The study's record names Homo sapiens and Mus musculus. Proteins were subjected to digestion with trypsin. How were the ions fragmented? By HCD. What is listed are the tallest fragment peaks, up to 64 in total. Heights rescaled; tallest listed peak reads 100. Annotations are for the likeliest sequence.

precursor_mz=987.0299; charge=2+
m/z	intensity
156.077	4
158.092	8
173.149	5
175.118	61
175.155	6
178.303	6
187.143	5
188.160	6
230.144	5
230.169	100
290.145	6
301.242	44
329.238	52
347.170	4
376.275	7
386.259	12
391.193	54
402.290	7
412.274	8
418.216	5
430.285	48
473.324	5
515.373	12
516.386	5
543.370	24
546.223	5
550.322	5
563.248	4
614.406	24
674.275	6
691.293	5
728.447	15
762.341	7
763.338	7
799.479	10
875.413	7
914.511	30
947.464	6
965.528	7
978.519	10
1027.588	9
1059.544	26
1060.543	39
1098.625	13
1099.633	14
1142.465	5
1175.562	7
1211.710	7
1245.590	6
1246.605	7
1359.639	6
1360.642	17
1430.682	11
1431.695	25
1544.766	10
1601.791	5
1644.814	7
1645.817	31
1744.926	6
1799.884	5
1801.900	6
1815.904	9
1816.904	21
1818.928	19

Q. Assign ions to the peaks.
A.
175.118,y1 +R
290.145,y2 +D
391.193,y3 +T
563.248,y5 +GD
691.293,y6 +Q
762.341,y7 +A
875.413,y8 +L
1059.544,y10 +LA
1245.590,y12 +AD
1359.639,y13 +N
1430.682,y14 +A
1644.814,y16 +TI
329.238,b1 +(+229.16)-V
430.285,b2 +T
543.370,b3 +I
614.406,b4 +A
728.447,b5 +N
799.479,b6 +A
914.511,b7 +D
1027.588,b8 +L
1098.625,b9 +A
1211.710,b10 +L
158.092,y1-NH3
546.223,y5-NH3
674.275,y6-NH3
412.274,b2-H2O
301.242,a1
402.290,a2
515.373,a3
978.519,precursor-NH3++
230.169,cleaved tag
1099.633,b9 iso1

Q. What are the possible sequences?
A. (+229.16)-VTIANADLALAQGDTDR
Estimated confidence: 99%